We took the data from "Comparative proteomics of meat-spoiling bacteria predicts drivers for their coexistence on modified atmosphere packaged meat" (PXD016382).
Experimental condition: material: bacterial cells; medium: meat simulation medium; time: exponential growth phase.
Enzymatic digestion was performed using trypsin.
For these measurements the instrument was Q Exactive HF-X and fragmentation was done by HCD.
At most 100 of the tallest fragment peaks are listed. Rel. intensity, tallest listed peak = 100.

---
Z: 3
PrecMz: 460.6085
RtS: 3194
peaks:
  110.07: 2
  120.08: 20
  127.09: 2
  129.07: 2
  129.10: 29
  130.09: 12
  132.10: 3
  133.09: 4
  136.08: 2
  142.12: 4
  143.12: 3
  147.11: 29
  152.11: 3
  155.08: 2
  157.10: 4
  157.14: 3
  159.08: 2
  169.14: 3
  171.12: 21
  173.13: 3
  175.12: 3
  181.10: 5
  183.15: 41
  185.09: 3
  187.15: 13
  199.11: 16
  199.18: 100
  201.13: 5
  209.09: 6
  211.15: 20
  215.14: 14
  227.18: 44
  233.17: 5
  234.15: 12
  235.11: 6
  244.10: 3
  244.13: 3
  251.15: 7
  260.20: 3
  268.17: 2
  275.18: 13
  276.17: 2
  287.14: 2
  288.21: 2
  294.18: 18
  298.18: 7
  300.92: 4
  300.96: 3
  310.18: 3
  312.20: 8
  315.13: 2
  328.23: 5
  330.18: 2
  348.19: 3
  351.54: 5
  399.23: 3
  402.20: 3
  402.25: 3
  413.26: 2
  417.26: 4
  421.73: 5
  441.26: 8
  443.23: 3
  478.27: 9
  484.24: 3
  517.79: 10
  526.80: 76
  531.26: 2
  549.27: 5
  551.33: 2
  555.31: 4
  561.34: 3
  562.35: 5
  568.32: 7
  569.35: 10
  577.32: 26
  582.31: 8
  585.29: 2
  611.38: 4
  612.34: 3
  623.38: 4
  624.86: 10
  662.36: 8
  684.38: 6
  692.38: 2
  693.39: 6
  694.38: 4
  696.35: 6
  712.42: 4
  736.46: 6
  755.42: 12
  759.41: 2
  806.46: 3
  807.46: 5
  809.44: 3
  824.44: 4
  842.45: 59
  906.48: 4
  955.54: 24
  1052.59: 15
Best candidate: ILTPLSADKFFK
Posterior probability: 99%
Modified residues: none
Calculated mass: 1378.7860 Da
Precursor mass error: +12.8 ppm
Bond coverage: 10 of 11
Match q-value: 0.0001
Precursor neutral mass: 1378.804 Da
Residues the ladder does not order: none
Ion assignments: 147.11 [y1+], 294.18 [y2+], 441.26 [y3+], 569.35 [y4+], 684.38 [y5+], 755.42 [y6+], 842.45 [y7+], 421.73 [y7++], 955.54 [y8+], 478.27 [y8++], 1052.59 [y9+], 526.80 [y9++], 351.54 [y9+++], 577.32 [y10++], 227.18 [b2+], 328.23 [b3+], 129.10 [y1-H2O+], 130.09 [y1-NH3+], 276.17 [y2-H2O+], 824.44 [y7-H2O+], 517.79 [y9-H2O++], 568.32 [y10-H2O++], 624.86 [y11-H2O++], 199.18 [a2+], 159.08 [int SA], 171.12 [int TP-CO], 173.13 [int LS-CO], 181.10 [int TP-H2O], 183.15 [int PL-CO], 187.15 [int LT-CO], 199.11 [int TP], 201.13 [int LS], 211.15 [int PL], 215.14 [int LT], 244.13 [int DK], 298.18 [int PLS], 312.20 [int LTP], 399.23 [int TPLS], 402.20 [int SADK], 484.24 [int PLSAD], 612.34 [int PLSADK], 120.08 [F immonium]